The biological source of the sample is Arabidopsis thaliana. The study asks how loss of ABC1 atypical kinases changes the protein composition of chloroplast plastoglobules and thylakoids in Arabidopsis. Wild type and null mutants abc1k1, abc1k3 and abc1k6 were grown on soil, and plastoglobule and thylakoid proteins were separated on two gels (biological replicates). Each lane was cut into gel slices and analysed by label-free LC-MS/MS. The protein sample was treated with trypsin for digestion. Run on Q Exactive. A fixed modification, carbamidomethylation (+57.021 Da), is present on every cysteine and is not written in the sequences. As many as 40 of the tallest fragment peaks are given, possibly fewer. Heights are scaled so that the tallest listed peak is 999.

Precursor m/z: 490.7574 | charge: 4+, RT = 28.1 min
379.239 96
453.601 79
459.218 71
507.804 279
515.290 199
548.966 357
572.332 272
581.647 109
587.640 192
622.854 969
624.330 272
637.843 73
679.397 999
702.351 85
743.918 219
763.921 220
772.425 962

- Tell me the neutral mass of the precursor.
  By the relation M = (m/z − 1.00728) × 4, M is 1959.000 Da.

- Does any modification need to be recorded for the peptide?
  The answer is no.

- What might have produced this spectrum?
  AEDTGELTEKEIIRAER
Match confidence: confident, 99%

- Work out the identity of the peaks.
  y6++: 379.239
y8++: 507.804
y13+++: 515.290
y14+++: 548.966
y9++: 572.332
y10++: 622.854
y11++: 679.397
y12++: 743.918
y13-NH3++: 763.921
y13++: 772.425

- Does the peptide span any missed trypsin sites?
  2, located after K10 and R14.

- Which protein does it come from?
  Protein MET1, chloroplastic (MET1, Q94BS2), residues 174 to 190 (not unique: other genes encoding it, 1).

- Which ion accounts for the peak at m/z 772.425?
  The peak at m/z 772.425 belongs to y13++, i.e. the last 13 residues (GELTEKEIIRAER), charge 2+.

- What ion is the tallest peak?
  m/z 679.397 is y11++: the last 11 residues (LTEKEIIRAER), charge 2+.